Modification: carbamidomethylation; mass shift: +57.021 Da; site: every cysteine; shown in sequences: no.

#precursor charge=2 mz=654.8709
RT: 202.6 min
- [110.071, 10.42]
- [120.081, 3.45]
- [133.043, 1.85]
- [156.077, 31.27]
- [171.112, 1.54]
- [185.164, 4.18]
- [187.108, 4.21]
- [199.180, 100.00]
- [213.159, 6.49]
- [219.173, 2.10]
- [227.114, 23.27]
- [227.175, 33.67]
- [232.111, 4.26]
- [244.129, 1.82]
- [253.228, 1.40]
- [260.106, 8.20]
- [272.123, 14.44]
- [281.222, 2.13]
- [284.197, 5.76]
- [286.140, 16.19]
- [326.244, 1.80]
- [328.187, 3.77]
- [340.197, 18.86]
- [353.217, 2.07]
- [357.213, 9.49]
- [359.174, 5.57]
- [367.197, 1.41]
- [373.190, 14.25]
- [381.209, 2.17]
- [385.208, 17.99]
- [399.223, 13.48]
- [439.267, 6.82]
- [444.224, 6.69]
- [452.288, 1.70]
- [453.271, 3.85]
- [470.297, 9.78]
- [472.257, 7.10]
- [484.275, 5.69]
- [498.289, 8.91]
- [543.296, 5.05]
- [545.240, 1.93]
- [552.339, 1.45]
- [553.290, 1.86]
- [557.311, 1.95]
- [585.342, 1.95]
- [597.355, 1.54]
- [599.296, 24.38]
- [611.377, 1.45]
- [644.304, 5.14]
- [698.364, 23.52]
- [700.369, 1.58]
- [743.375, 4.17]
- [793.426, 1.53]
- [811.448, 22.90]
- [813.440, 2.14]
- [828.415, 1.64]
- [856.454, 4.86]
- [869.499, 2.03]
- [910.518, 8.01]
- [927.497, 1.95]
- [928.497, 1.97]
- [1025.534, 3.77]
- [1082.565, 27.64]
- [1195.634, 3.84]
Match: LLGN[Deamidated]VLVCVLAH
How sure: secure, 99%
Elemental formula: C59H101N15O16S
Monoisotopic mass: 1307.7271 Da
Bonds covered: 10 of 11
Protein: Hemoglobin subunit beta (HBB, P68871)
Measured neutral mass: 1307.727 Da
Stretches of unproven order: none
Explained peaks: 156.077 -> y1; 227.114 -> y2; 340.197 -> y3; 439.267 -> y4; 599.296 -> y5; 698.364 -> y6; 811.448 -> y7; 910.518 -> y8; 1025.534 -> y9; 1082.565 -> y10; 227.175 -> b2; 284.197 -> b3; 399.223 -> b4; 498.289 -> b5; 611.377 -> b6; 381.209 -> b4-H2O; 199.180 -> a2; 470.297 -> a5; 171.112 -> LG internal; 185.164 -> VL-CO internal; 213.159 -> VL internal; 232.111 -> VC-CO internal; 260.106 -> VC internal; 272.123 -> GN[Deamidated]V internal; 286.140 -> LGN[Deamidated] internal; 328.187 -> N[Deamidated]VL internal; 359.174 -> VCV internal; 373.190 -> LVC internal; 385.208 -> LGN[Deamidated]V internal; 444.224 -> CVLA internal; 472.257 -> VLVC internal; 110.071 -> imm H; 133.043 -> imm C(cam)

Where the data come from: The analysed material came from Homo sapiens. The sample: material: formalin-fixed paraffin-embedded tumor tissue; clinical group: diffuse large B-cell lymphoma; mixed: patient tumor and super-SILAC cell line standard; extract: tryptic peptides, strong anion exchange fractionation. Fragmentation: HCD.